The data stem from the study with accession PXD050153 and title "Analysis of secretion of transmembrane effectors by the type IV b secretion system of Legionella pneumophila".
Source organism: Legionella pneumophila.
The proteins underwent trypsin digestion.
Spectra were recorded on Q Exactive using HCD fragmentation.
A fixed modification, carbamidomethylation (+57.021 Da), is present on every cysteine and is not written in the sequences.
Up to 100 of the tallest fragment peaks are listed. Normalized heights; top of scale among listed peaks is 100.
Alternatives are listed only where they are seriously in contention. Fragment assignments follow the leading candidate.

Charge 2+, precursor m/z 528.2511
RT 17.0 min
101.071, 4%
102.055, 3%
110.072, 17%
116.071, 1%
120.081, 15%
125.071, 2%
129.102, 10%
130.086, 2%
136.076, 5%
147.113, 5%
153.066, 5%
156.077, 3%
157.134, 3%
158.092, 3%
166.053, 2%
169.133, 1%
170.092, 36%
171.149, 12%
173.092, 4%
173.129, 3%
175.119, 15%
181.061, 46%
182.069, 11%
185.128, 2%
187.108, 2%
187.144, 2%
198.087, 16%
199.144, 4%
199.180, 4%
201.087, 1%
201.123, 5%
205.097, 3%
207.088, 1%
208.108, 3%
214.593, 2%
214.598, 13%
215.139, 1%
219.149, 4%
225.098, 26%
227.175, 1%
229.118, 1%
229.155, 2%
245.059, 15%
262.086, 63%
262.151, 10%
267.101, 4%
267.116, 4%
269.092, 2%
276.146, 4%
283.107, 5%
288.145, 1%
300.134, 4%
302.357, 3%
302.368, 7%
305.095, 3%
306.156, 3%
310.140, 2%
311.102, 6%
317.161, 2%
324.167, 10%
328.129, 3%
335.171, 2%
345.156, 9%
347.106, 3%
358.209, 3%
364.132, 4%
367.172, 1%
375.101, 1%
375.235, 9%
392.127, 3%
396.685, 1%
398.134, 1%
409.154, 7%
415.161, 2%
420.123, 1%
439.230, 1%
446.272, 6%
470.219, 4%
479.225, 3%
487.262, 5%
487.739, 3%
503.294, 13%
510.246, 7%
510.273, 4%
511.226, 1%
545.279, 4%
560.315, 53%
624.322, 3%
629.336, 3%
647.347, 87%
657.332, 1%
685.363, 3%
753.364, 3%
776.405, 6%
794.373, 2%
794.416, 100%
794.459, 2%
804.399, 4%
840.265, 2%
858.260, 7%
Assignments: 120.081 imm. F, 157.134 int(AL-CO), 158.092 y1-NH3, 173.129 int(LS-CO), 175.119 y1, 185.128 int(AL), 198.087 b2-CH4SO, 201.123 int(LS), 245.059 b2-NH3, 262.086 b2, 262.151 y2, 345.156 b3-CH4SO, 358.209 y3-NH3, 375.235 y3, 392.127 b3-NH3, 409.154 b3, 446.272 y4, 503.294 y5, 560.315 y6, 629.336 y7-H2O, 647.347 y7, 776.405 y8-H2O, 794.416 y8
ID: NM(+15.99)FSGGALSR
How sure: almost certain, 99%
Mods: oxidation on M2
Theoretical neutral mass: 1054.4866 Da
Taxon: Legionella pneumophila
Neutral mass: 1054.488 Da
Residues whose order the peaks leave open: N1-M2